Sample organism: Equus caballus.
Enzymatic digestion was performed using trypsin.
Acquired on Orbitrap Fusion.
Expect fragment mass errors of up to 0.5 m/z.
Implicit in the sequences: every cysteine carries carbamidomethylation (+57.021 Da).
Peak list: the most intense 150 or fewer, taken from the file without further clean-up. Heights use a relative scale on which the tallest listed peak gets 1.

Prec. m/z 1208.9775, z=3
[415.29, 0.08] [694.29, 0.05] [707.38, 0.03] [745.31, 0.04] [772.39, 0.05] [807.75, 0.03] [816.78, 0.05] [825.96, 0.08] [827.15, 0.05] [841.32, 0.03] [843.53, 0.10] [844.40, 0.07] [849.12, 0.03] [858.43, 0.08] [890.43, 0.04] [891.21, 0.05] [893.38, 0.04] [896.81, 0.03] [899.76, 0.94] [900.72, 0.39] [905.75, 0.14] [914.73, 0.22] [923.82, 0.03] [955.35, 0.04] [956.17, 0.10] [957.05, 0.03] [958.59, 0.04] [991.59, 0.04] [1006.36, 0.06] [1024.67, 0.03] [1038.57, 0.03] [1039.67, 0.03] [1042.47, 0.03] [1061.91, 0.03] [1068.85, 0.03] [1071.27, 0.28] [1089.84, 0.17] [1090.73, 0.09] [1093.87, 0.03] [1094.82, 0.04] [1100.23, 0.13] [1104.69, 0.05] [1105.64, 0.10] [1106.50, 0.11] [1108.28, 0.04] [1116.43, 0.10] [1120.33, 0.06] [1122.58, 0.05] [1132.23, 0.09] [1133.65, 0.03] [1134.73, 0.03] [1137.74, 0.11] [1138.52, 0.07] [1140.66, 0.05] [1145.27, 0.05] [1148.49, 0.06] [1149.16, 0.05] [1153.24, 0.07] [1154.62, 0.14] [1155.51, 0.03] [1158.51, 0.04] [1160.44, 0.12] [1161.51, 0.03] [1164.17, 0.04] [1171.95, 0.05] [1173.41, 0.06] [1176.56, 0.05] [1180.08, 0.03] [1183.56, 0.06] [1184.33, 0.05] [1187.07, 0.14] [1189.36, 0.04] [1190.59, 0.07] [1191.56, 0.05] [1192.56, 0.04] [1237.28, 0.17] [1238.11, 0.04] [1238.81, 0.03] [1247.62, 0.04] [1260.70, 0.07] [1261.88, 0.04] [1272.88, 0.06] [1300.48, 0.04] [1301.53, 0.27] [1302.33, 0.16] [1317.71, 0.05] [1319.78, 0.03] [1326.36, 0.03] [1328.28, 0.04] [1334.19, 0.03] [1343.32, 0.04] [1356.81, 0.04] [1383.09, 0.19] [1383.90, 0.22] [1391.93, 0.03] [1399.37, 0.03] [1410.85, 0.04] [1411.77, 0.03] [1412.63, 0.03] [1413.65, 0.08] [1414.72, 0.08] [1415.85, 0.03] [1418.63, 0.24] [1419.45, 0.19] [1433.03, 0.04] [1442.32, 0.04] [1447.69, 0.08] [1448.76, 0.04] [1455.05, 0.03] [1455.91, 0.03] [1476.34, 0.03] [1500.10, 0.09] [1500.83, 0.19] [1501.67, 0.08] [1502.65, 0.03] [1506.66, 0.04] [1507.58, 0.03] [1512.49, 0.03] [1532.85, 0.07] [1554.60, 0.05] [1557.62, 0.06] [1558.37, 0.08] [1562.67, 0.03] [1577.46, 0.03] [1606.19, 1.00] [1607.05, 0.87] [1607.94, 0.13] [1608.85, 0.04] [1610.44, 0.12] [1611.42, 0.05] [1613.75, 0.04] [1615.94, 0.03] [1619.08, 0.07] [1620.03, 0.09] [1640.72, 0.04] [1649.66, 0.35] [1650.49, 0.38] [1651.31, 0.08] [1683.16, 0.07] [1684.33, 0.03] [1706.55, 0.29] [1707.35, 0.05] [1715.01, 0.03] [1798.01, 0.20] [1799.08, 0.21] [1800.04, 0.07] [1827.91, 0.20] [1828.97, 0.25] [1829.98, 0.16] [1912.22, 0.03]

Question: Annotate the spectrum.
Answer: 843.53 is y7; 958.59 is y8 +D; 1105.64 is y9 +F; 1317.71 is y11 +LV; 1798.01 is y16; 899.76 is y16^2; 956.17 is y17^2 +I; 1089.84 is y20^2 +PGI; 1187.07 is y22^2 +GH; 1237.28 is y23^2 +T; 1272.88 is y24^2 +A; 1301.53 is y25^2 +G; 1500.10 is y28^2 +YAY; 1606.19 is y30^2 +PD; 1071.27 is y30^3; 1649.66 is y31^2 +S; 1100.23 is y31^3; 1137.74 is y32^3 +I; 415.29 is b4; 1447.69 is b14; 1827.91 is b18; 914.73 is b18^2; 1154.62 is b23^2; 905.75 is b18-H2O^2; 1383.09 is y26^2 or b27-H2O^2; 1418.63 is y12 or y27^2; 844.40 is y7 isotope; 1448.76 is b14 isotope; 1799.08 is y16 isotope; 1828.97 is b18 isotope

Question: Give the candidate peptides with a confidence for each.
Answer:
  LTISPDYAYGATGHPGIIPPNATLVFDVELLKLE (prob. 99%)

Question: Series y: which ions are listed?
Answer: y7, y8, y9, y11, y16, y17, y20, y22, y23, y24, y25, y28, y30, y31 and y32.

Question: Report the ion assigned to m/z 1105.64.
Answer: mz=1105.64; ion=y9; description=the last 9 residues (FDVELLKLE), charge 1+